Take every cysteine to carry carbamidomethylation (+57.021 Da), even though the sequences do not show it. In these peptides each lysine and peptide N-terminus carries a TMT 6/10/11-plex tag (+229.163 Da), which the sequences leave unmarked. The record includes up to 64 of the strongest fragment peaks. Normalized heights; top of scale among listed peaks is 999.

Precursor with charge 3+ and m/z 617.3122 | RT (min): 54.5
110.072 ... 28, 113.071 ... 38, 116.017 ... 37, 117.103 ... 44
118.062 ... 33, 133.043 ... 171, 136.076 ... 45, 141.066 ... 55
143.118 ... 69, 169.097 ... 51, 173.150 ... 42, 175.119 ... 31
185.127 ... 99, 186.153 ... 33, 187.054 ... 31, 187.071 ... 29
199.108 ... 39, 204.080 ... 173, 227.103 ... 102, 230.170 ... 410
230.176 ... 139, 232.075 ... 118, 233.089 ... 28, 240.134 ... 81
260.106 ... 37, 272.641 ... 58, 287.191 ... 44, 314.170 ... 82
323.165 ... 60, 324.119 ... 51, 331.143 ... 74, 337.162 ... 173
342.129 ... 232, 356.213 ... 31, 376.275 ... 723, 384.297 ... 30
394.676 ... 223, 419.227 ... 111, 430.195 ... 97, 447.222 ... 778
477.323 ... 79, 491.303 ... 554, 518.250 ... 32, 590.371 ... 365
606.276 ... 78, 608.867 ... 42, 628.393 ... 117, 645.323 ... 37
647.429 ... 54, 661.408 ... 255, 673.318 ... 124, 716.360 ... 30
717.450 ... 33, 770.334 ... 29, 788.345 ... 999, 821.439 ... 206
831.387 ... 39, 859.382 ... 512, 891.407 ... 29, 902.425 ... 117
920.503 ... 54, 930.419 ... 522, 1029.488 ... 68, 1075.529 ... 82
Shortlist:
* GCPEDAAVCAVDK (secure)
PTMs: only the fixed ones; Monoisotopic mass: 1848.9116 Da; Bond coverage: 11 of 12; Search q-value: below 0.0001; Protein: Cation-independent mannose-6-phosphate receptor (IGF2R, P11717); Location: 530-542; Precursor neutral mass: 1848.915 Da; Order not shown by the fragments: P3-E4
Fragment annotation: 133.04 immonium C(cam) | 187.07 DA internal | 199.11 PE-CO internal | 204.08 CA-CO internal | 227.10 PE internal | 230.17 cleaved tag | 232.08 CA internal | 260.11 VC internal | 287.19 b1+ | 324.12 PED-H2O internal | 331.14 AVC internal | 342.13 PED internal | 376.28 y1+ | 419.23 a2+ | 447.22 b2+ | 491.30 y2+ | 590.37 y3+ | 645.32 a4+ | 661.41 y4+ | 673.32 b4+ | 770.33 b5-H2O+ | 788.35 b5+ | 821.44 y5+ | 831.39 a6+ | 859.38 b6+ | 902.43 a7+ | 920.50 y6+ | 930.42 b7+ | 1029.49 b8+

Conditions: Sample species: Homo sapiens. Sample conditions: run type: fraction series; material: cells; fraction: 2. The sample was digested using trypsin. Measured on Q Exactive HF (HCD).